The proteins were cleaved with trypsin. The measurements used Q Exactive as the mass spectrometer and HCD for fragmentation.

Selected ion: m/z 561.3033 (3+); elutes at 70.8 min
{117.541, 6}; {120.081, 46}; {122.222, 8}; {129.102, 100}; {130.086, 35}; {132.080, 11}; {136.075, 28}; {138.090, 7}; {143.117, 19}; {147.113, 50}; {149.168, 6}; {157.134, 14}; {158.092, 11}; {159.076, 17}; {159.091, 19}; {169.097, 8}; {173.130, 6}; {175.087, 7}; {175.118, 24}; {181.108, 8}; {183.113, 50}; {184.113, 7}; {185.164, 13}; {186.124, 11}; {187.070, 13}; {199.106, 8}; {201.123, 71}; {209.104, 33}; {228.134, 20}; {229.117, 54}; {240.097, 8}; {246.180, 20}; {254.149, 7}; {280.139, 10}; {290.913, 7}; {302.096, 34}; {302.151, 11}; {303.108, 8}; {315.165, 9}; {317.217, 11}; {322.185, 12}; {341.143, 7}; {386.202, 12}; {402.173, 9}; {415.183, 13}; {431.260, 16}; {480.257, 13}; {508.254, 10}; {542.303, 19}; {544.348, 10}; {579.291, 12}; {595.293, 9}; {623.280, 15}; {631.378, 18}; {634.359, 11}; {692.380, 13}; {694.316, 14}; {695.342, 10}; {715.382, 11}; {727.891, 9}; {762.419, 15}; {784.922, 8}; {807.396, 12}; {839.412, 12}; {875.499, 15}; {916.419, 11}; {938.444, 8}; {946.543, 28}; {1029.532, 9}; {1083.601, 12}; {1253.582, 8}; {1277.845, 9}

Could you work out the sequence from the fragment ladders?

At charge 3+, a precursor m/z of 561.3033 gives a neutral mass of 1680.888 Da.

y ladder, read from the C-terminal end, beginning with water plus a proton (19.018):
y1 147.113: +128.095 = K
y2 246.180: +99.067 = V
y3 317.217: +71.037 = A
y4 431.260: +114.043 = N
y5 544.348: +113.088 = L/I
y6 631.378: +87.030 = S
y7 762.419: +131.041 = M
y8 875.499: +113.080 = L/I
y9 946.543: +71.044 = A
y10 1083.601: +137.058 = H
Last y -> MH+ (whole peptide): 598.29 = an unread stretch

From the N-terminus, the b series, with one proton (1.007) as its origin:
b2 229.117: +228.110 = a gap that could be D + L/I, or E + V, or M + P
b 415.183: +186.066 = a gap that could be W, or A + D, or E + G
b 807.396: +392.213 = an unread stretch

Given the precursor mass, the b ion at 415.183 and the y ion at 1083.601 break bonds that are 184.12 apart: a gap that could be A + L/I

These singly charged ions give only part of the sequence: [228.110][186.066][184.12]HALMSLNAVK. Any L could be I.

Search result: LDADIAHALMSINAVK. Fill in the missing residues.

- LD: calculated 228.111, observed 228.110
- AD: calculated 186.064, observed 186.066
- IA: calculated 184.121, observed 184.12
Its calculated mass is 1680.887 Da, and the precursor gives 1680.888.

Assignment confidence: confident
Peak annotations: 129.102 is y1-H2O, 201.123 is a2, 229.117 is b2, 147.113 is y1, 130.086 is y1-NH3, 302.096 is int(DAD), 946.543 is y9, 246.180 is y2, 542.303 is y10++, 631.378 is y6, 431.260 is y4, 875.499 is y8, 762.419 is y7, 415.183 is b4, 1083.601 is y10, 386.202 is int(SINA), 807.396 is b8, 322.185 is int(IAH), 317.217 is y3, 634.359 is y12++, 280.139 is int(AHA), 544.348 is y5, 315.165 is int(SIN), 784.922 is y15++